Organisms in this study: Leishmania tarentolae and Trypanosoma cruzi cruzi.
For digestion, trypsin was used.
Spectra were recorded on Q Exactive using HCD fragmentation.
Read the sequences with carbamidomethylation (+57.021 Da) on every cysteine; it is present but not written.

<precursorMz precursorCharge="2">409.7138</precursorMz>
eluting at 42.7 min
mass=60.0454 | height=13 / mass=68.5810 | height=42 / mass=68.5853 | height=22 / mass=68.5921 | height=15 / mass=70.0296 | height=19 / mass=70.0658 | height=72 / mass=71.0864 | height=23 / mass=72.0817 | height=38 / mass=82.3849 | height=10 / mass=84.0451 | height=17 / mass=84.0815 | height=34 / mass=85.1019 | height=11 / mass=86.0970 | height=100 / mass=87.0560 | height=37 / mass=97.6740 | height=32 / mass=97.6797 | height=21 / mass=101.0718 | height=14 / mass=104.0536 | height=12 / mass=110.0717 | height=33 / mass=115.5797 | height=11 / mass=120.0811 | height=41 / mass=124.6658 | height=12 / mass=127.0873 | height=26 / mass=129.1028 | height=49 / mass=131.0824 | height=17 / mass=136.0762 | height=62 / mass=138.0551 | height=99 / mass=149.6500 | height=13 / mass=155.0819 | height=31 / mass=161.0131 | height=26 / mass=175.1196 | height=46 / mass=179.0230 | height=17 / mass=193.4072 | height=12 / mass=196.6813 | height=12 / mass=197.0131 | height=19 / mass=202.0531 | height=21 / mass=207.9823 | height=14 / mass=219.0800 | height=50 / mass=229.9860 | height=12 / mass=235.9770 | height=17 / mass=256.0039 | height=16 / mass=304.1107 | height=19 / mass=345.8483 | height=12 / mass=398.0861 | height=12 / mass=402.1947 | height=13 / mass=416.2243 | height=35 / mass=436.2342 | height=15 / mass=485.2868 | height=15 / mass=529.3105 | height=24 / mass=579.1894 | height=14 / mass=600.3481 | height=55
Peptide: AM[Oxidation]ALGPSR (high)
Elemental formula: C33H59N11O11S
Calculated monoisotopic mass: 817.4116 Da
Precursor error: +1.7 ppm
Source protein: Uncharacterized protein (LtaPh_2409100, A0A640KI98)
Location: 365-372
Assignments: {"60.0454": "imm. S", "70.0658": "imm. P", "86.0970": "imm. L/I", "104.0536": "imm. M", "155.0819": "b2-CH4SO", "175.1196": "y1", "219.0800": "b2", "416.2243": "y4", "529.3105": "y5", "600.3481": "y6"}